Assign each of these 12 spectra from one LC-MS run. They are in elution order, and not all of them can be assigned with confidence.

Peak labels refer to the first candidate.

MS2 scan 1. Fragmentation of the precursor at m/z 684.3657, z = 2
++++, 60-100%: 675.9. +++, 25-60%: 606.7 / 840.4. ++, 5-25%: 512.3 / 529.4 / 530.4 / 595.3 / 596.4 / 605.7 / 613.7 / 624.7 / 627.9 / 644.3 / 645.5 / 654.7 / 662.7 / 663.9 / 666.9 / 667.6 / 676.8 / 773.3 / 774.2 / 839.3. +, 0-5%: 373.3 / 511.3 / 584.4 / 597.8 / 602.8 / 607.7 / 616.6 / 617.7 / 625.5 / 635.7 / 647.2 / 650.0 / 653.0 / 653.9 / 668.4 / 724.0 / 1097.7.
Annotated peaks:
y4	529.4
y5 +D	644.3
y6 +E	773.3
b3 +(+229.16)-HLD	595.3
b5 +ED	839.3
y4-H2O	511.3
y4-NH3	512.3
Proposed sequence: (+229.16)-HLDEDTRPR - fairly confident, 90%
Mods: a TMT 6/10/11-plex tag on the N-terminus
Theoretical neutral mass: 1366.7156 Da
Mass error: +0.9 ppm
Organism: Paratrimastix pyriformis
Observed mass: 1366.717 Da

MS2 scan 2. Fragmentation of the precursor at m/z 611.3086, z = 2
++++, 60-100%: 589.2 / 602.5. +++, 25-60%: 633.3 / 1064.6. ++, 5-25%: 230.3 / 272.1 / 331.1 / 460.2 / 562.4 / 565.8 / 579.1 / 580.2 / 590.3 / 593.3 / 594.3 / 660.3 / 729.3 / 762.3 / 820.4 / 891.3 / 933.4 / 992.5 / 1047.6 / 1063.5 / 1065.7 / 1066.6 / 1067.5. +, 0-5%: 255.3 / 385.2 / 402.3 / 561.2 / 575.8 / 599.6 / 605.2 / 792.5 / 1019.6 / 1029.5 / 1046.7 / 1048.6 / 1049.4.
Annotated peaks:
y3 +LNR	402.3
y4 +C(+57.02)	562.4
y5 +A	633.3
y6 +E	762.3
y7 +E	891.3
b1 +(+229.16)-T	331.1
b2 +E	460.2
b3 +E	589.2
b4 +A	660.3
b5 +C(+57.02)	820.4
b6 +L	933.4
b7 +N	1047.6
y2-NH3	272.1
y3-NH3	385.2
b7-H2O	1029.5
a3	561.2
precursor-H2O(2+)	602.5
b3 iso1	590.3
b7 iso1	1048.6
Proposed sequence: (+229.16)-TEEAC(+57.02)LNR - confident, 99%
Mods: a TMT 6/10/11-plex tag on the N-terminus and carbamidomethylation on C5
Theoretical neutral mass: 1220.6022 Da
Mass error: +0.3 ppm
Organism: Paratrimastix pyriformis
Observed mass: 1220.603 Da

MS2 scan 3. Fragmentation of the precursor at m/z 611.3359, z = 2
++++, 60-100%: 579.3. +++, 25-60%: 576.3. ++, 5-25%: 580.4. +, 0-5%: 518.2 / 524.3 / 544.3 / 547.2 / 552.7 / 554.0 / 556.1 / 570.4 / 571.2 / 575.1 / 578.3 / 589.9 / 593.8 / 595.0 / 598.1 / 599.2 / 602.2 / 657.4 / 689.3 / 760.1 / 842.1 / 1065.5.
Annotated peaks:
b3 +(+229.16)-AQM(+15.99)	576.3
precursor-H2O(2+)	602.2
Proposed sequence: (+229.16)-AQM(+15.99)VMQLR - fairly confident, 90%
Mods: a TMT 6/10/11-plex tag on the N-terminus and oxidation on M3
Theoretical neutral mass: 1220.6572 Da
Mass error: +0.0 ppm
Organism: Paratrimastix pyriformis
Observed mass: 1220.657 Da

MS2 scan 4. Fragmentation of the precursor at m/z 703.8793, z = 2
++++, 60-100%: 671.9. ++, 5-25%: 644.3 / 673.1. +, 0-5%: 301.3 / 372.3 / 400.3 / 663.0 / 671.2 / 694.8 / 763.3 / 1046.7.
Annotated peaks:
y6	644.3
b1 +(+229.16)-A	301.3
b2 +V	400.3
b5 +M(+15.99)TD	763.3
b8 +LAV	1046.7
a2	372.3
precursor-H2O(2+)	694.8
Proposed sequence: (+229.16)-AVM(+15.99)TDLAVGER - fairly confident, 90%
Mods: a TMT 6/10/11-plex tag on the N-terminus and oxidation on M3
Theoretical neutral mass: 1405.7438 Da
Mass error: +0.2 ppm
Organism: Paratrimastix pyriformis
Observed mass: 1405.744 Da

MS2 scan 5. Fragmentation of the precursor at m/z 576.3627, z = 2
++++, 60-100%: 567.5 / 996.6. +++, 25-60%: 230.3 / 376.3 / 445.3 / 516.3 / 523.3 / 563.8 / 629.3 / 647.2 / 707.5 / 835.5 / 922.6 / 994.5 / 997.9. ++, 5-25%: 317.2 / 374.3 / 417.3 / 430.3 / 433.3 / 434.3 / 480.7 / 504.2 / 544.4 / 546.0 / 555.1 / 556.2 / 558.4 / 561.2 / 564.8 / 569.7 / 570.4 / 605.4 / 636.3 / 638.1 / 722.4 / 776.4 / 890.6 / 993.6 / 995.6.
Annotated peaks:
y1 +K(+229.16)	376.3
y2 +F	523.3
y3 +L	636.3
y4 +A	707.5
y6 +GA	835.5
b1 +(+229.16)-S	317.2
b2 +G	374.3
b3 +A	445.3
b4 +A	516.3
b5 +L	629.3
b6 +F	776.4
a3	417.3
precursor-H2O(2+)	567.5
Proposed sequence: (+229.16)-SGAALFK(+229.16) - confident, 99%
Mods: a TMT 6/10/11-plex tag on the N-terminus and a TMT 6/10/11-plex tag on K7
Theoretical neutral mass: 1150.7116 Da
Mass error: -0.6 ppm
Organism: Paratrimastix pyriformis
Observed mass: 1150.711 Da

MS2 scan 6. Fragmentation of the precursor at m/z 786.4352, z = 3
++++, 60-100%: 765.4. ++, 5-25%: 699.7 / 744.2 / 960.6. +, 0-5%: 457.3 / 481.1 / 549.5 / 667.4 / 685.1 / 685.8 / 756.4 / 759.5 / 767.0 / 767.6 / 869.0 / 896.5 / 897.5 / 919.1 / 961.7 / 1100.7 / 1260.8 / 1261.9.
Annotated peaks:
y6	960.6
y6(2+)	481.1
y16(3+)	667.4
b3 +(+229.16)-AGV	457.3
b12(2+)	699.7
y6 iso1	961.7
Proposed sequence: (+229.16)-AGVGVC(+57.02)AM(+15.99)GVLHPQLVM(+15.99)K(+229.16) - tentative, 60%
Observed mass: 2356.284 Da

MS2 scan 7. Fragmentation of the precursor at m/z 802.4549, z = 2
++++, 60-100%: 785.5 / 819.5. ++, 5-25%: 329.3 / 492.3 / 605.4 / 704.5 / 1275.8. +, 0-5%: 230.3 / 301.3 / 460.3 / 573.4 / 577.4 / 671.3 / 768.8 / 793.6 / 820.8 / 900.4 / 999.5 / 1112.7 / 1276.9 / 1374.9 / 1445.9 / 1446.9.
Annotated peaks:
y7	785.5
y8 +D	900.4
y9 +V	999.5
y10 +I	1112.7
y11 +Y	1275.8
b1 +(+229.16)-V	329.3
b2 +Y	492.3
b3 +I	605.4
b4 +V	704.5
b5 +D	819.5
a1	301.3
a3	577.4
precursor-H2O(2+)	793.6
y11 iso1	1276.9
Proposed sequence: (+229.16)-VYIVDPQSGQIR - fairly confident, 90%
Mods: a TMT 6/10/11-plex tag on the N-terminus
Theoretical neutral mass: 1602.8932 Da
Mass error: +1.2 ppm
Organism: Paratrimastix pyriformis
Observed mass: 1602.895 Da

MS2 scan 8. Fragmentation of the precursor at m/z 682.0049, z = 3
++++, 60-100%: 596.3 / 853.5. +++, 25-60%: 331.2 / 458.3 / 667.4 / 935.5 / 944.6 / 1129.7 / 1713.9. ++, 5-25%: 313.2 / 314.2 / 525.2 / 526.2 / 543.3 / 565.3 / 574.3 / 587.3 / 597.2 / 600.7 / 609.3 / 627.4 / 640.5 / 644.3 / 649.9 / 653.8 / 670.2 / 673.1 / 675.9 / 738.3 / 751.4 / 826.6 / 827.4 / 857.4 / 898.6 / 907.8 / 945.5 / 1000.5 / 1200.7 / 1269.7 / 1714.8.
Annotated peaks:
y4	543.3
y8(2+)	458.3
y10(2+) +FE	596.3
y11(2+) +D	653.8
b3 +(+229.16)-TFM	609.3
b4 +E	738.3
b5 +D	853.5
b6 +F	1000.5
b7(2+) +E	565.3
b8 +A	1200.7
b8(2+)	600.7
b11(2+) +SLT	751.4
b14(2+) +PDR	935.5
y2-H2O	313.2
y2-NH3	314.2
y4-H2O	525.2
y4-NH3	526.2
y5-NH3	627.4
y7-H2O	826.6
y10-H2O(2+)	587.3
b9-H2O	1269.7
y2 or b1	331.2
b9(2+) or y5	644.3
y14(2+) or b13(2+)	857.4
y14 or b13	1713.9
Proposed sequence: (+229.16)-TFMEDFEASLTPDRR - confident, 99%
Mods: a TMT 6/10/11-plex tag on the N-terminus
Theoretical neutral mass: 2042.9934 Da
Mass error: -0.3 ppm
Organism: Paratrimastix pyriformis
Observed mass: 2042.993 Da

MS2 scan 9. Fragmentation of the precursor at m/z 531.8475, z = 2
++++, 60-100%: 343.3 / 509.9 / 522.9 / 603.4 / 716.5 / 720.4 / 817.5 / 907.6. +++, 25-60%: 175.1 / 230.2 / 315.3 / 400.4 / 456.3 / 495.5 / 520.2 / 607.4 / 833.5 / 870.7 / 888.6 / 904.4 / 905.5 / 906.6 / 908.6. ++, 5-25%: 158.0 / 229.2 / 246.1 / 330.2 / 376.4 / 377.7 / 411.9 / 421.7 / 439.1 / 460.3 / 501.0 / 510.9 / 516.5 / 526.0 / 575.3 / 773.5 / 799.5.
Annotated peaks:
y1 +R	175.1
y2 +A	246.1
y4 +LT	460.3
y5 +F	607.4
y6 +L	720.4
b1 +(+229.16)-L	343.3
b2 +L	456.3
b3 +F	603.4
b4 +L	716.5
b5 +T	817.5
b6 +A	888.6
y1-NH3	158.0
y2-NH3	229.2
y3-NH3	330.2
b5-H2O	799.5
a1	315.3
a3	575.3
precursor-H2O(2+)	522.9
Proposed sequence: (+229.16)-LLFLTAR - confident, 99%
Mods: a TMT 6/10/11-plex tag on the N-terminus
Theoretical neutral mass: 1061.6800 Da
Mass error: +0.4 ppm
Organism: Paratrimastix pyriformis
Observed mass: 1061.680 Da

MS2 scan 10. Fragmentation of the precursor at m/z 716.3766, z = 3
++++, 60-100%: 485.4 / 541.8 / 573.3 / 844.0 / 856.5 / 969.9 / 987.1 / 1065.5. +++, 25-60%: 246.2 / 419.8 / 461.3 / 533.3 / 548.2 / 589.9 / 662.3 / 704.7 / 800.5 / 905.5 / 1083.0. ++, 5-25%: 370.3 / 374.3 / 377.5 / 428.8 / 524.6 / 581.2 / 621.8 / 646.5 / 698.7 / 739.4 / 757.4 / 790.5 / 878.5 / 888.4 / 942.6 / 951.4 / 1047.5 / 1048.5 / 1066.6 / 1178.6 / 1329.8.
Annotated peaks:
y2 +AR	246.2
y3 +Q	374.3
y4 +S	461.3
y5 +S	548.2
y6 +N	662.3
y7 +Q	790.5
y8 +D	905.5
y9 +C(+57.02)	1065.5
y9(2+)	533.3
y10 +I	1178.6
y10(2+)	589.9
y11(2+) +L	646.5
b1 +(+229.16)-F	377.5
b3 +PV	573.3
b5 +PS	757.4
b6 +V	856.5
b6(2+)	428.8
b7 +L	969.9
b8 +I	1083.0
b8(2+)	541.8
b9(2+) +C(+57.02)	621.8
b12(2+) +DQN	800.5
b13(2+) +S	844.0
b16(2+) +SQA	987.1
y8-NH3	888.4
y9-H2O	1047.5
y9-NH3	1048.5
b14-H2O(2+)	878.5
b15-H2O(2+)	942.6
y13(2+) or b5-H2O	739.4
b15(2+) or b7-H2O	951.4
y9 iso1	1066.6
Proposed sequence: (+229.16)-FPVPSVLIC(+57.02)DQNSSQAR - confident, 99%
Mods: a TMT 6/10/11-plex tag on the N-terminus and carbamidomethylation on C9
Theoretical neutral mass: 2146.1044 Da
Mass error: +1.7 ppm
Observed mass: 2146.108 Da

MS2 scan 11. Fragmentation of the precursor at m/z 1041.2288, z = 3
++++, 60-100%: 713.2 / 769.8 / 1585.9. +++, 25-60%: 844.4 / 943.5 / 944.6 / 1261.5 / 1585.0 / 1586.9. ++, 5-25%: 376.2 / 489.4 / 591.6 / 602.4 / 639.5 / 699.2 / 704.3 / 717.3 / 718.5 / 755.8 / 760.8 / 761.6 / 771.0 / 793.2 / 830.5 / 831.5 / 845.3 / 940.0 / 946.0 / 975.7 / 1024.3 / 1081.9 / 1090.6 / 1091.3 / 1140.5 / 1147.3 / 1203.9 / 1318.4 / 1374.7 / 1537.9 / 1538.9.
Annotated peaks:
y1 +K(+229.16)	376.2
y2 +L	489.4
y3 +I	602.4
y4 +D	717.3
y5 +I	830.5
y12	1585.0
y12(2+)	793.2
b6	844.4
b7 +V	943.5
b9(2+) +HT	591.6
b11(2+) +NE	713.2
b12 +L	1537.9
b12(2+)	769.8
y5 iso1	831.5
b6 iso1	845.3
Proposed sequence: (+229.16)-TGEVVEVHTNELPENADDIIDILK(+229.16) - fairly confident, 90%
Mods: a TMT 6/10/11-plex tag on the N-terminus and a TMT 6/10/11-plex tag on K24
Theoretical neutral mass: 3120.6596 Da
Mass error: +1.6 ppm
Organism: Paratrimastix pyriformis
Observed mass: 3120.665 Da

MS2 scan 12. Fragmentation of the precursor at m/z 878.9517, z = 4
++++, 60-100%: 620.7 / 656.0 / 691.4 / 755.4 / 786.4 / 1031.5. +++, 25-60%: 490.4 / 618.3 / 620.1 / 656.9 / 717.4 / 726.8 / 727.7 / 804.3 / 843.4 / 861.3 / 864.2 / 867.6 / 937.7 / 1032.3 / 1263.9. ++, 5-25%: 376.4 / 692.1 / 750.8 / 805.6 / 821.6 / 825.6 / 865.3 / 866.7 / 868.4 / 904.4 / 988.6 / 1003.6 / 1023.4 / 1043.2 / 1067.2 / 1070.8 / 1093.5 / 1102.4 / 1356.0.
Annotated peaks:
y1 +K(+229.16)	376.4
y2 +N	490.4
y3 +Q	618.3
y4 +V	717.4
y5 +S	804.3
y7 +AI	988.6
y18(2+)	1031.5
y20(2+) +AA	1102.4
b15(2+)	864.2
b19(2+)	1070.8
Proposed sequence: (+229.16)-FEYQADANAAAAGMSQDLGDGLVAISVQNK(+229.16) - fairly confident, 90%
Mods: a TMT 6/10/11-plex tag on the N-terminus and a TMT 6/10/11-plex tag on K30
Theoretical neutral mass: 3511.7659 Da
Mass error: +3.4 ppm
Organism: Paratrimastix pyriformis
Observed mass: 3511.778 Da

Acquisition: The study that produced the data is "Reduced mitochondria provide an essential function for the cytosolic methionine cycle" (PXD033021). Sample origin: Paratrimastix pyriformis. Recorded for this sample: material: cells; tmt channels: differential centrifugation subcellular fractions (LOPIT). Proteolytic enzyme: trypsin. Spectra from Orbitrap Fusion, fragmentation method CID. Expect fragment mass errors of up to 0.5 m/z.